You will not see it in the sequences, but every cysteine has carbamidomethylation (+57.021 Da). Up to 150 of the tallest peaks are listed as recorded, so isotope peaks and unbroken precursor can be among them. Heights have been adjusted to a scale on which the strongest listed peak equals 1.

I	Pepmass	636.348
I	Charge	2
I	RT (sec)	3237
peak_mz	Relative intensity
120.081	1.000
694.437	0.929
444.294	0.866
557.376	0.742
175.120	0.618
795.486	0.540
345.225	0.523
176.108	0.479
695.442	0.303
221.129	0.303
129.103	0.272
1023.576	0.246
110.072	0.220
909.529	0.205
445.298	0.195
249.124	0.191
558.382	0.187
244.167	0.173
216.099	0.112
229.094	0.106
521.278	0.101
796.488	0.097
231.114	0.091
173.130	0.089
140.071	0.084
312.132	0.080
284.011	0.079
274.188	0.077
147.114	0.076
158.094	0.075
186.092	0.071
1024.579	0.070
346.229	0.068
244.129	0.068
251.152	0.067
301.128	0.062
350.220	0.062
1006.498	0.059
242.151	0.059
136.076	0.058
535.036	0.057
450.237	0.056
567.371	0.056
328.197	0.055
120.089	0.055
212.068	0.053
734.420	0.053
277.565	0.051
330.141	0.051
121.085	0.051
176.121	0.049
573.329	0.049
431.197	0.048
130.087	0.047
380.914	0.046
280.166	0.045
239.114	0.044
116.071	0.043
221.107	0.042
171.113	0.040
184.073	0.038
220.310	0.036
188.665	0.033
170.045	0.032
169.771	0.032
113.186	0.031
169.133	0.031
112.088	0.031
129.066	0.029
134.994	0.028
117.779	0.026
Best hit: FTNNTHIVAVR (0.99)
Mods: none | Share of listed intensity explained: 75% | Bond coverage: 9 of 10 | Protein: RING-type E3 ubiquitin-protein ligase PPIL2 (PPIL2, Q13356) | Protein's organism: Homo sapiens
Marked peaks: immonium H at 110.07, immonium R-NH3 at 112.09, immonium F at 120.08, immonium F 13C at 121.09, y1-NH3 at 158.09, internal VA at 171.11, y1 at 175.12, y1 13C at 176.12, internal TN at 216.10, a2 at 221.13, internal NN at 229.09, b2-H2O at 231.11, internal TH at 239.11, b2 at 249.12, internal HI at 251.15, y2 at 274.19, internal TNN-H2O at 312.13, y3-NH3 at 328.20, internal TNN at 330.14, y3 at 345.23, y3 13C at 346.23, internal HIV at 350.22, y4 at 444.29, y4 13C at 445.30, y5 at 557.38, y5 13C at 558.38, y6 at 694.44, y6 13C at 695.44, y7 at 795.49, y7 13C at 796.49, y8 at 909.53, y9 at 1023.58, y9 13C at 1024.58

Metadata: The sample was prepared from Homo sapiens. Note that fragmentation was by HCD.